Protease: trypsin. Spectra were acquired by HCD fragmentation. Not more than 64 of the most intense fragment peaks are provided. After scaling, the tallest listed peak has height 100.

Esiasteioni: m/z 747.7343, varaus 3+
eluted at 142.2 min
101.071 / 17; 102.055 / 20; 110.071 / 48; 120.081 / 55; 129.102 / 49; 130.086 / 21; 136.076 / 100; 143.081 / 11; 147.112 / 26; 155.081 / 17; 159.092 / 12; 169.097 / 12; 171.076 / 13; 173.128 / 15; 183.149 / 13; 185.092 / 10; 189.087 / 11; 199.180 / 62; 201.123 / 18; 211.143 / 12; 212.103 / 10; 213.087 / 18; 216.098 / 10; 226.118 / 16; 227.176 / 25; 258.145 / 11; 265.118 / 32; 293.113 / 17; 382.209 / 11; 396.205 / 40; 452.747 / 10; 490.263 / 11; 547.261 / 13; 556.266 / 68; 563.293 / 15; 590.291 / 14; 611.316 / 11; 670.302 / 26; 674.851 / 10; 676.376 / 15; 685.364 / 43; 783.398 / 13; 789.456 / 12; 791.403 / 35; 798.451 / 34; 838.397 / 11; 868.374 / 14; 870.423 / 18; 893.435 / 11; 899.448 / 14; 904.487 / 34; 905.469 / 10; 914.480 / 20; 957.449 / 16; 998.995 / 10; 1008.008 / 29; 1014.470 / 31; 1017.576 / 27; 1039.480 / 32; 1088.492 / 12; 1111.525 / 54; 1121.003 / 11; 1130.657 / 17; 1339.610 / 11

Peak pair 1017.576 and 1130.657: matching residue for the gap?
The spacing of 113.081 matches leucine or isoleucine (L/I), whose residue mass is 113.084.

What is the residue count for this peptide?
Number of residues: 21.

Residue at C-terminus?
The residue is lysine (K).

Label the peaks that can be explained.
136.076 imm. Y, 556.266 y11++, 199.180 a2, 1111.525 y11, 129.102 y1-H2O, 110.071 imm. H, 1014.470 y10, 1008.008 y19++, 1017.576 b9, 147.112 y1, 670.302 y6, 227.176 b2, 130.086 y1-NH3, 102.055 imm. E, 870.423 y8, 201.123 internal SL, 155.081 internal PG, 101.071 imm. Q, 1130.657 b10, 957.449 y9, 226.118 internal PQ, 563.293 internal PQSHL, 676.376 b6, 173.128 internal SL-CO, 547.261 y11-H2O++, 183.149 internal LP-CO, 783.398 y7, 789.456 b7, 211.143 internal LP, 258.145 y2-H2O, 998.995 y19-H2O++, 216.098 internal QS

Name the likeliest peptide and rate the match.
ILPQSHLIDLPGSSLSSYGEK
Assignment confidence: probable
Other candidates: ILPQSHLDILPGSSLSSYGEK - outside chance

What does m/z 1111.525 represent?
m/z 1111.525 represents y11, namely the last 11 residues (PGSSLSSYGEK), charge 1+.

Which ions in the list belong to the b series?
b2, b6, b7, b9 and b10.